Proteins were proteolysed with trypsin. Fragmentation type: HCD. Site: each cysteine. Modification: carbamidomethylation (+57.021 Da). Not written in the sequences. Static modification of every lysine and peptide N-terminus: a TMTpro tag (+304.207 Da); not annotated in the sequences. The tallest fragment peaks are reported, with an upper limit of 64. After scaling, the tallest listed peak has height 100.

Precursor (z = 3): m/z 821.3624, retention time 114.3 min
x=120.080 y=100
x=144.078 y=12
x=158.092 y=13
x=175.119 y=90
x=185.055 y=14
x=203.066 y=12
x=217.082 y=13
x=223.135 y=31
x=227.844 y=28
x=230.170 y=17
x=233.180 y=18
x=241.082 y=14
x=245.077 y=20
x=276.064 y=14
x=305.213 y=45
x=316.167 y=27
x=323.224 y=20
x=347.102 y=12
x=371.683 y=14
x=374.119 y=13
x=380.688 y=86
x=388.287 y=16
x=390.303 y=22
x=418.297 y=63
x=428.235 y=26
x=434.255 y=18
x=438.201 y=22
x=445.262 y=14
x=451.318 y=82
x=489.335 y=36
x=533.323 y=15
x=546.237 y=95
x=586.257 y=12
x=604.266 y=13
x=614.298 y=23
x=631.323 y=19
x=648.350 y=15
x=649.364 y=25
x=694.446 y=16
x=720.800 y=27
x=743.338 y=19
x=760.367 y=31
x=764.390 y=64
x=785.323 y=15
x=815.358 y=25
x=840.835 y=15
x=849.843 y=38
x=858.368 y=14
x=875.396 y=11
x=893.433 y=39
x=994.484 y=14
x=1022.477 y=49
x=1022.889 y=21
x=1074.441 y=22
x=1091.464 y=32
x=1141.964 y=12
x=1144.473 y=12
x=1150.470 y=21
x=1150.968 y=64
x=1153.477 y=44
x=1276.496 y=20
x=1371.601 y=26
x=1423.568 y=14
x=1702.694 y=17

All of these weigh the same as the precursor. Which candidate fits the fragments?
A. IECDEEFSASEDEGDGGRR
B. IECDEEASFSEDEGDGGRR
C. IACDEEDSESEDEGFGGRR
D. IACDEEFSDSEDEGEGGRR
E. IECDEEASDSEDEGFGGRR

D fits best. Series b and y, matched ions: 6 for A, 6 for B, 14 for C, 24 for D and 9 for E.

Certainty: 0.99
Matched peaks: Imm-F (120.08); y1-NH3 (158.09); y1 (175.12); internal SD-H2O (185.06); internal SD (203.07); internal SE (217.08); y4++ (223.14); internal DE (245.08); internal CD (276.06); tag ion (305.21); y6++ (316.17); internal ACD (347.10); y7-H2O++ (371.68); internal DEE (374.12); y7++ (380.69); a1 (390.30); b1 (418.30); y4-NH3 (428.24); y8++ (438.20); y4 (445.26); b2 (489.34); y10++ (546.24); y6-NH3 (614.30); y6 (631.32); b3 (649.36); y13++ (720.80); y7-NH3 (743.34); y7 (760.37); b4 (764.39); y14++ (785.32); prec-H2O+++ (815.36); y15-H2O++ (840.84); y15++ (849.84); y8-NH3 (858.37); y8 (875.40); b5 (893.43); a6 (994.48); b6 (1022.48); y18++ (1022.89); y10-NH3 (1074.44); y10 (1091.46); b18++ (1144.47); y12-NH3 (1276.50); b9 (1371.60); y13-NH3 (1423.57); b12 (1702.69)